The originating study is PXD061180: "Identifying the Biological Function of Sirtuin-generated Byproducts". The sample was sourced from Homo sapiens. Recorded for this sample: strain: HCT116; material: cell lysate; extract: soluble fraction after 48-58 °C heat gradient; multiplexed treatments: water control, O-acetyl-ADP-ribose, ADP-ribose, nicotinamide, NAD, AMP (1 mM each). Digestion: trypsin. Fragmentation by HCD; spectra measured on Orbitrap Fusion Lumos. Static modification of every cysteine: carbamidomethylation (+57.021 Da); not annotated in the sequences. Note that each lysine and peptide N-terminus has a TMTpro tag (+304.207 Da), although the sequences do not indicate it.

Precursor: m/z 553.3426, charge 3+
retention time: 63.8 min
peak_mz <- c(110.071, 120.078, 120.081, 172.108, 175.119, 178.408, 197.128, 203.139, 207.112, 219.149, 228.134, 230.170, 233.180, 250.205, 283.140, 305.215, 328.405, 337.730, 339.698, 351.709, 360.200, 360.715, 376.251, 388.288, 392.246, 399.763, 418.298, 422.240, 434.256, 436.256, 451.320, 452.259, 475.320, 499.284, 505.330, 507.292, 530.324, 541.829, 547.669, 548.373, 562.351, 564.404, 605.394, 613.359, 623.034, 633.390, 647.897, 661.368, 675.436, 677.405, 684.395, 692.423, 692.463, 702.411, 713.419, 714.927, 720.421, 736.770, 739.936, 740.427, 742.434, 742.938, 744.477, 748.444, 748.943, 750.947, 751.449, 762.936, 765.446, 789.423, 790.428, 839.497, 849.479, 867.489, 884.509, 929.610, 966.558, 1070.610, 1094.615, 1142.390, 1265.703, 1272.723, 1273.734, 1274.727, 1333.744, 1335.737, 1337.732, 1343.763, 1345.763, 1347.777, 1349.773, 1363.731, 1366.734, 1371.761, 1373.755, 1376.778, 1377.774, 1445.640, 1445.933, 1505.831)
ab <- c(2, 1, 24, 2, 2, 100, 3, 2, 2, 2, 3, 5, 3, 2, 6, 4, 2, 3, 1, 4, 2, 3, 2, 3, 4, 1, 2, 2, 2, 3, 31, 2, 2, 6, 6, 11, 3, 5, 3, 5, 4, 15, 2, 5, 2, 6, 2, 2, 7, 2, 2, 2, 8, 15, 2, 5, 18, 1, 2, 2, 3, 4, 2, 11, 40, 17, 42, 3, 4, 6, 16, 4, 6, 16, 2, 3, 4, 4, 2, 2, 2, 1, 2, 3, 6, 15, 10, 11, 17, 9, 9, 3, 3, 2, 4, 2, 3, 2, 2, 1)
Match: SLGASFVQIK - 0.99
Mods: only the fixed ones
Molecular formula: C64[13C]14H130N14[15N]4O20
Error: -0.0 ppm
Matched intensity: 27%
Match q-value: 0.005
Protein: Mitogen-activated protein kinase kinase kinase 20 (MAP3K20, Q9NYL2)
Residues: 3-12
Taxon: Homo sapiens
Observed mass: 1657.006 Da
Peptide ends: one end was not made by the enzyme
Peak labels: imm(F) = 120.081, cleaved tag = 305.215, b1 = 392.246, y1 = 451.320, b2 = 505.330, p-NH3³⁺ = 547.669, b3 = 562.351, y2 = 564.404, a4 = 605.394, b4 = 633.390, y3-NH3 = 675.436, a5 = 692.423, y3 = 692.463, b5-H2O = 702.411, b5 = 720.421, a6 = 839.497, b6-H2O = 849.479, b6 = 867.489, b7 = 966.558, b8 = 1094.615